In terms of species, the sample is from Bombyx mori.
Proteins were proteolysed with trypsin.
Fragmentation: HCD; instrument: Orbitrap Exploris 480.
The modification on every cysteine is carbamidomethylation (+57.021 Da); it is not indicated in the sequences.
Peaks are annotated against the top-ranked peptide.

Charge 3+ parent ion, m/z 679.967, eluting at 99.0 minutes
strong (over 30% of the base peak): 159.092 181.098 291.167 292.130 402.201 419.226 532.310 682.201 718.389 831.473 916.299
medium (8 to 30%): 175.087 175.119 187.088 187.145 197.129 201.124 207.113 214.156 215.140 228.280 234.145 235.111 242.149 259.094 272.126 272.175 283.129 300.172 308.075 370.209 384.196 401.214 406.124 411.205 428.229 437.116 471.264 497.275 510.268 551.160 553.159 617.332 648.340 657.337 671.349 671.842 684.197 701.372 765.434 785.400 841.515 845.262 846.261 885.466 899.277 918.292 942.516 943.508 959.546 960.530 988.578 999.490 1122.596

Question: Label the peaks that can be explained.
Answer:
| m/z | ion |
|---|---|
| 234.145 | y2 |
| 291.167 | y3 |
| 419.226 | y4 |
| 532.310 | y5 |
| 718.389 | y6 |
| 831.473 | y7 |
| 1122.596 | y9 |
| 406.124 | b3 |
| 553.159 | b4 |
| 682.201 | b5 |
| 845.262 | b6 |
| 916.299 | b7 |
| 401.214 | y4-H2O |
| 402.201 | y4-NH3 |
| 471.264 | y8-H2O++ |
| 899.277 | b7-NH3 |
| 214.156 | internal QL-CO |
| 242.149 | internal QL |
| 272.175 | internal LW-CO |
| 292.130 | internal YQ |
| 300.172 | internal LW |
| 308.075 | internal CM[Oxidation] |
| 428.229 | internal QLW |
| 437.116 | internal CM[Oxidation]E |
| 551.160 | internal NCM[Oxidation]E |
| 159.092 | W immonium |

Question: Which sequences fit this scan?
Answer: {"MNCM[Oxidation]EYAYQLWLQGSK": "90%", "M[Oxidation]NCMEYAYQLWLQGSK": "5%"}
The peaks do not settle the modification site.

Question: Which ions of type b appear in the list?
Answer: b3, b4, b5, b6 and b7.

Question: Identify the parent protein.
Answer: Low molecular mass lipoprotein 3 (LP3, Q00802), residues 72 to 87; it is shared, with other genes numbering 8.